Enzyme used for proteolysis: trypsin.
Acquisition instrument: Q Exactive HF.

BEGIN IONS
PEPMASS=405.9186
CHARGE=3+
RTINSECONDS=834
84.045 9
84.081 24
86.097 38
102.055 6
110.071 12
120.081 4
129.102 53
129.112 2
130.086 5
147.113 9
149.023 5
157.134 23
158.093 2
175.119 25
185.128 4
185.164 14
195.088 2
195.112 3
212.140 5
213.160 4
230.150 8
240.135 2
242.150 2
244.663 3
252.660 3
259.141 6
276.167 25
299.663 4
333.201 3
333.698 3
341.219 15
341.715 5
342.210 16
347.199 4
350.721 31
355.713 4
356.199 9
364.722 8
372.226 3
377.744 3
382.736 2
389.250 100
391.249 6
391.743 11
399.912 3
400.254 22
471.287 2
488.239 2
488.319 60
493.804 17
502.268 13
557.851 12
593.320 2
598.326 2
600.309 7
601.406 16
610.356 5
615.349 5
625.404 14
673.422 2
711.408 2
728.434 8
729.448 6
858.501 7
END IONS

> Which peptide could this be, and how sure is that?
1. TKKEQLVLTR	99%

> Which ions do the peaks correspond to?
175.119 = y1 +R | 276.167 = y2 +T | 389.250 = y3 +L | 488.319 = y4 +V | 244.663 = y4^2 | 601.406 = y5 +L | 858.501 = y7 +EQ | 493.804 = y8^2 +K | 557.851 = y9^2 +K | 230.150 = b2 +TK | 615.349 = b5 +KEQ | 728.434 = b6 +L | 364.722 = b6^2 | 158.093 = y1-NH3 | 259.141 = y2-NH3 | 372.226 = y3-NH3 | 212.140 = b2-H2O | 341.219 = b3-NH3 | 598.326 = b5-NH3 | 299.663 = b5-NH3^2 | 711.408 = b6-NH3 | 355.713 = b6-H2O^2 | 399.912 = p-H2O^3 | 185.164 = internal-LV-CO | 213.160 = internal-LV | 242.150 = internal-QL | 84.045 = imm(E-H2O) | 84.081 = imm(K-NH3) | 86.097 = imm(L/I) | 102.055 = imm(E)

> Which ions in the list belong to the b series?
b2, b5 and b6.

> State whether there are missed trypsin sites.
The enzyme failed to cut after K2 and K3, giving a count of 2.

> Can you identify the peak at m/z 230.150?
Ion b2 is the peak at m/z 230.150: the first 2 residues (TK), charge 1+.